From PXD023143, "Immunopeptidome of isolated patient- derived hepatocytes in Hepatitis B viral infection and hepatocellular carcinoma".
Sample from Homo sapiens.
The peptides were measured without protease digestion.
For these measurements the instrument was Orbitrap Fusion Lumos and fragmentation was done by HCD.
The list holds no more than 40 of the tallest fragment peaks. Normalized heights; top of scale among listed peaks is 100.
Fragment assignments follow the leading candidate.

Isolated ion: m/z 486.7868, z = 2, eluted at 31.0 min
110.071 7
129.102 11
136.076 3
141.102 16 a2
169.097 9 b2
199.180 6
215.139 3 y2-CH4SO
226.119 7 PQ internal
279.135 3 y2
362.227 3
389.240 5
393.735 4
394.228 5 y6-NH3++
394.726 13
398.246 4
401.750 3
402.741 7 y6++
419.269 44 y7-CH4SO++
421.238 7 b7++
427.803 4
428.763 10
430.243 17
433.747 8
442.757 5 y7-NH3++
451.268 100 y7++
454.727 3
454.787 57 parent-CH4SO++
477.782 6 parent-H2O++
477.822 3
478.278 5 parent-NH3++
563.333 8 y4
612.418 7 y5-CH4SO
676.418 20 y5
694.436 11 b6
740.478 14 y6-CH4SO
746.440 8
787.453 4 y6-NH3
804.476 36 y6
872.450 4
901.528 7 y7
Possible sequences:
#1 APQIRKM(+15.99)L (0.99)
Modified residues: oxidation on M7
Formula: C42H77N13O11S
Intensity explained: 76%
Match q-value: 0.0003
Source protein: Retinol dehydrogenase 11 (RDH11, Q8TC12)